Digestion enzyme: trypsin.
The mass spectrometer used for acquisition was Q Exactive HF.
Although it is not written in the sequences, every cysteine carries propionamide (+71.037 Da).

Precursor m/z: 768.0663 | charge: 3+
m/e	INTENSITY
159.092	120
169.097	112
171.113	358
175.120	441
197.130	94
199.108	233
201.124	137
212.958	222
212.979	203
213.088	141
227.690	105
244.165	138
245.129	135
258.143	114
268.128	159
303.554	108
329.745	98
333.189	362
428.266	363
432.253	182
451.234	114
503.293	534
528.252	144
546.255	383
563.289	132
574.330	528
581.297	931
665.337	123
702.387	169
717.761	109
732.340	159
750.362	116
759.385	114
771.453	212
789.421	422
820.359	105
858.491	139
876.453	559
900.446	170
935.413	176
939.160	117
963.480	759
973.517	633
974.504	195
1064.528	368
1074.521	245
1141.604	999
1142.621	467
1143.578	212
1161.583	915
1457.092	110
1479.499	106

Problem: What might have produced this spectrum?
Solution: KLWPFVSDPAPTSSSQAAVSAR
Match confidence: very high

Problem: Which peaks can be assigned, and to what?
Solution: y1 = 175.120, y3 = 333.189, y4 = 432.253, y5 = 503.293, y6 = 574.330, y7 = 702.387, y8 = 789.421, y9 = 876.453, y10 = 963.480, y11 = 1064.528, y12 = 1161.583, y12++ = 581.297, y14++ = 665.337, b3 = 428.266, b6 = 771.453, b7 = 858.491, b8 = 973.517, b10 = 1141.604, b17++ = 900.446, y12-H2O = 1143.578, PA internal = 169.097, AV internal = 171.113, PT internal = 199.108, DP internal = 213.088, PF internal = 245.129, AVS internal = 258.143, PFVSD internal = 546.255, imm. W = 159.092

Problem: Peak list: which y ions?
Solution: y1, y3, y4, y5, y6, y7, y8, y9, y10, y11, y12 and y14.

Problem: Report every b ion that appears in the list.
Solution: b3, b6, b7, b8, b10 and b17.